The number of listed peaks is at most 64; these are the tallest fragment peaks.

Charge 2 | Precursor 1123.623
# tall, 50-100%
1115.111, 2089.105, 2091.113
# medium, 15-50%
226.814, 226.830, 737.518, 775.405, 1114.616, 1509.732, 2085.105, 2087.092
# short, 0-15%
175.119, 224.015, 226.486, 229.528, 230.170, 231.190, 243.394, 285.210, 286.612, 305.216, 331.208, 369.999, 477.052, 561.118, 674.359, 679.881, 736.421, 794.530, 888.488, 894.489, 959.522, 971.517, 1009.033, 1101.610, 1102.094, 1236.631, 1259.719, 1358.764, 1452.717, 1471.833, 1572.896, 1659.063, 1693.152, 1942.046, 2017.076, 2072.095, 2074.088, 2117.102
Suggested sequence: (+304.21)-K(+304.21)GSENYALTTNQGVR
Estimated confidence: firm, 99%
Other possibilities: nothing close
Molecular formula: C84[13C]14H162N24[15N]4O31; Theoretical neutral mass: 2245.2312 Da; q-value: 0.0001; Neutral mass: 2245.231 Da
Assignments: 1115.111 = p-NH3²⁺ | 1509.732 = y14 | 737.518 = b1 | 1114.616 = p-H2O²⁺ | 775.405 = y7 | 1236.631 = y11 | 1471.833 = b8 | 888.488 = y8 | 175.119 = y1 | 2072.095 = b14 | 674.359 = y6 | 1452.717 = y13 | 736.421 = b8²⁺ | 1358.764 = b7 | 305.216 = cleaved tag | 959.522 = y9 | 794.530 = b2 | 679.881 = b7²⁺ | 331.208 = y3 | 1572.896 = b9 | 894.489 = b11²⁺

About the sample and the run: Protease used: trypsin. Spectra were acquired on Orbitrap Fusion Lumos.